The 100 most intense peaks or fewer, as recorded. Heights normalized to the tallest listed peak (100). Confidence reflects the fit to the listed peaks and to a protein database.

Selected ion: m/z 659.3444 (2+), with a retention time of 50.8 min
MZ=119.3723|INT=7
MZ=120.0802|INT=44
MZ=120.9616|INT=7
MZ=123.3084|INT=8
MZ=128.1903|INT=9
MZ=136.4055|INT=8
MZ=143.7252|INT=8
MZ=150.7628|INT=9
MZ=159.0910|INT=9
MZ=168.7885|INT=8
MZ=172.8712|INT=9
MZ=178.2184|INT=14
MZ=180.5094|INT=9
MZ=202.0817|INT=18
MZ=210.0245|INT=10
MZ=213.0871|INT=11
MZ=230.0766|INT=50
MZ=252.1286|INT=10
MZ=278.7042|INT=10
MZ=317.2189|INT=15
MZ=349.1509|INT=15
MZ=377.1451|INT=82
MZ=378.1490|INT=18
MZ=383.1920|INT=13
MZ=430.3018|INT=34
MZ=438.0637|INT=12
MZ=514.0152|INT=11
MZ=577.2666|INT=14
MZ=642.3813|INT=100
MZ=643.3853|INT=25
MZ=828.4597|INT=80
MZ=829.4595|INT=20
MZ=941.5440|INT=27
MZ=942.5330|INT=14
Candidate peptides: {"NDFLWPDIGLK": "high"}
PTMs: none
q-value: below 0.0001
Fragment matches:
mz,ion
120.0802,F immonium
159.0910,W immonium
202.0817,a2
213.0871,internal-PD
230.0766,b2
317.2189,y3
349.1509,a3
377.1451,b3
378.1490,b3+i
383.1920,internal-PDIG
430.3018,y4
642.3813,y6
643.3853,y6+i
828.4597,y7
829.4595,y7+i
941.5440,y8

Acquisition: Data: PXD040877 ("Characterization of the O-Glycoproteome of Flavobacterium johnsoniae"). Derived from Flavobacterium johnsoniae UW101. Enzyme: trypsin. Mass spectrometer: Orbitrap Fusion Lumos.